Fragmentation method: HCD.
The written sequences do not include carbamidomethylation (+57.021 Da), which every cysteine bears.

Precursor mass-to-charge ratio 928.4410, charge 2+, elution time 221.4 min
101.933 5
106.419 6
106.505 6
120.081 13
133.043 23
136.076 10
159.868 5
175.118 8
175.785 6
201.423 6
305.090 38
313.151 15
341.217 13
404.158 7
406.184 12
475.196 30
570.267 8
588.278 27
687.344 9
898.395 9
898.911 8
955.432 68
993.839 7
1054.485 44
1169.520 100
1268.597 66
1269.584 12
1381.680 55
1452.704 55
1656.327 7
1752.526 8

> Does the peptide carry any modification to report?
No, none to report.

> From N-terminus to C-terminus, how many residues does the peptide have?
The peptide is 17 residues long.

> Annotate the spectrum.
[(175.118, "y1"), (406.184, "y3"), (898.395, "y7"), (955.432, "y8"), (1054.485, "y9"), (1169.520, "y10"), (1268.597, "y11"), (1381.680, "y12"), (1452.704, "y13"), (305.090, "b3"), (404.158, "b4"), (475.196, "b5"), (588.278, "b6"), (687.344, "b7"), (570.267, "b6-H2O"), (133.043, "C(cam) immonium"), (136.076, "Y immonium")]

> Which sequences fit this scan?
SGCVALVDVGSYLEACR [99%]

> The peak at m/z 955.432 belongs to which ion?
The peak at m/z 955.432 is y8: the last 8 residues (GSYLEACR), charge 1+.

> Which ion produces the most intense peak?
The ion y10 gives the peak at m/z 1169.520; it corresponds to the last 10 residues (DVGSYLEACR), charge 1+.

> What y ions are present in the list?
y1, y3, y7, y8, y9, y10, y11, y12 and y13.